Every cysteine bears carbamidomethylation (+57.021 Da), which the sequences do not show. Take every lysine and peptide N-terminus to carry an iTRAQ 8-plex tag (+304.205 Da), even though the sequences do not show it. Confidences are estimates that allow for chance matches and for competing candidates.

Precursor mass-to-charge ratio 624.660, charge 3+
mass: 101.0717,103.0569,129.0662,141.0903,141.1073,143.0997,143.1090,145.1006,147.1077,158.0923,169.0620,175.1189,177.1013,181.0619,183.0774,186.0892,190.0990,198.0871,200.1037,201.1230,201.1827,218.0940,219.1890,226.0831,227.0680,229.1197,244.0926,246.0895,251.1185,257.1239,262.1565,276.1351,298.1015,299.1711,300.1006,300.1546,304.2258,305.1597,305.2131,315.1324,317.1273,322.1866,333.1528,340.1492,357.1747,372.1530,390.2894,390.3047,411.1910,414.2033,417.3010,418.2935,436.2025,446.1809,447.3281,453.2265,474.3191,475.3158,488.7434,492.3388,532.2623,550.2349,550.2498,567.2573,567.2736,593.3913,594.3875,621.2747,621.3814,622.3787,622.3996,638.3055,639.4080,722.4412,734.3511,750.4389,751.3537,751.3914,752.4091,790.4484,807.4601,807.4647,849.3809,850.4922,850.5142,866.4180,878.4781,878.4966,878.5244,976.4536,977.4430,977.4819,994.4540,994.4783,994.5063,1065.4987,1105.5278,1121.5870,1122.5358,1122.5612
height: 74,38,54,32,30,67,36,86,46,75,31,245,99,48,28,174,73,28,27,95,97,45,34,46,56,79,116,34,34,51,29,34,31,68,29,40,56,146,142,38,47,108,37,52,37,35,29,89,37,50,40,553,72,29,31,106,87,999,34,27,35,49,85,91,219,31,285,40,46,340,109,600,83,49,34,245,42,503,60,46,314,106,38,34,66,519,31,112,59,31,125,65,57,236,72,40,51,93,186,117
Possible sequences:
* LGFQGAQDLANMFR, 99%
Elemental formula: C76[13C]7H130N23[15N]O23S
Cleavages seen: 13 of 13
Protein: NmrA-like family domain-containing protein 1 (Nmral1, Q8K2T1)
Residues: 259-272
Organism: Mus musculus
Order taken from the database: none
Peak identities:
* 175.1189 = y1
* 322.1866 = y2
* 453.2265 = y3
* 567.2736 = y4
* 638.3055 = y5
* 751.3914 = y6
* 866.4180 = y7
* 994.4783 = y8
* 1065.4987 = y9
* 1122.5358 = y10
* 418.2935 = b1
* 475.3158 = b2
* 622.3787 = b3
* 750.4389 = b4
* 807.4647 = b5
* 878.4966 = b6
* 1121.5870 = b8
* 158.0923 = y1-NH3
* 305.1597 = y2-NH3
* 436.2025 = y3-NH3
* 550.2498 = y4-NH3
* 621.2747 = y5-NH3
* 849.3809 = y7-NH3
* 976.4536 = y8-H2O
* 977.4430 = y8-NH3
* 488.7434 = y8-H2O(2+)
* 790.4484 = b5-NH3
* 390.3047 = a1
* 447.3281 = a2
* 594.3875 = a3
* 129.0662 = int. GA
* 200.1037 = int. AQ
* 201.1230 = int. DL-CO
* 218.0940 = int. NM-CO
* 229.1197 = int. DL
* 244.0926 = int. QD
* 246.0895 = int. NM
* 257.1239 = int. QGA
* 276.1351 = int. FQ
* 299.1711 = int. LAN
* 300.1546 = int. DLA
* 317.1273 = int. ANM
* 333.1528 = int. GFQ
* 357.1747 = int. QDL
* 372.1530 = int. GAQD
* 101.0717 = immonium Q
* 305.2131 = tag ion

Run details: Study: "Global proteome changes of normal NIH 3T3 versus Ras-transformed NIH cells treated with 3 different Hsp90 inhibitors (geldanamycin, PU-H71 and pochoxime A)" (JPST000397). Species of origin: Mus musculus. Conditions of this sample: material: cultured fibroblast cells; time: 24 h treatment; medium: DMEM with 10% fetal bovine serum; mixed in run: normal NIH-3T3 and Ras-transformed NIH-3T3 cells treated with vehicle (DMSO), geldanamycin, PU-H71 or pochoxime A. Peptides were generated by digestion with trypsin. Instrument = TripleTOF 5600.